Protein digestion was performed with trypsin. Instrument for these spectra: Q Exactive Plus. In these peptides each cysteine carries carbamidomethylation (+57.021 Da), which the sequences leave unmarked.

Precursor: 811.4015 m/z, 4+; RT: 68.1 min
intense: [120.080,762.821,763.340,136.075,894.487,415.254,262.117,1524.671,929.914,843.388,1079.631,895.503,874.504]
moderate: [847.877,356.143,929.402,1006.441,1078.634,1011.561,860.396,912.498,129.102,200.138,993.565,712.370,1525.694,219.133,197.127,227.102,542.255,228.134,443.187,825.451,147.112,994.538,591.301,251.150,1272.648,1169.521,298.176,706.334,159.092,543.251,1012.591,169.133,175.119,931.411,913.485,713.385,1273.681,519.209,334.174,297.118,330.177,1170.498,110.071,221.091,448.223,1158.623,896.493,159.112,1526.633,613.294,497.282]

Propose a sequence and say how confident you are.
IHLNSFLSVFNIYGLPEEYYHDSELSR, almost certain

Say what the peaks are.
175.12  y1
591.30  y5
706.33  y6
843.39  y7
1006.44  y8
1169.52  y9
1524.67  y12
762.82  y12^2+
847.88  y14^2+
929.40  y15^2+
251.15  b2
712.37  b6
825.45  b7
912.50  b8
1011.56  b9
1158.62  b10
1272.65  b11
894.49  b8-H2O
993.57  b9-H2O
994.54  b9-NH3
497.28  b9-H2O^2+
1525.69  b26-H2O^2+
200.14  internal-LN-CO
221.09  internal-YG
227.10  internal-PE
228.13  internal-LN
262.12  internal-FN
334.17  internal-SVF
356.14  internal-PEE
519.21  internal-PEEY
110.07  imm H
120.08  imm F
136.08  imm Y

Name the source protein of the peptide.
Protein PLASTID TRANSCRIPTIONALLY ACTIVE 14 (PTAC14, Q84JF5), residues 357 to 383 (shared; other genes: 3).

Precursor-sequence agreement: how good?
The theoretical value, m/z 811.4003, yields a relative error of +1.5 ppm.

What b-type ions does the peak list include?
b2, b6, b7, b8, b9, b10 and b11.

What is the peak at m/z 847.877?
m/z: 847.877 | Ion: y14^2+ | Description: the last 14 residues (GLPEEYYHDSELSR), charge 2+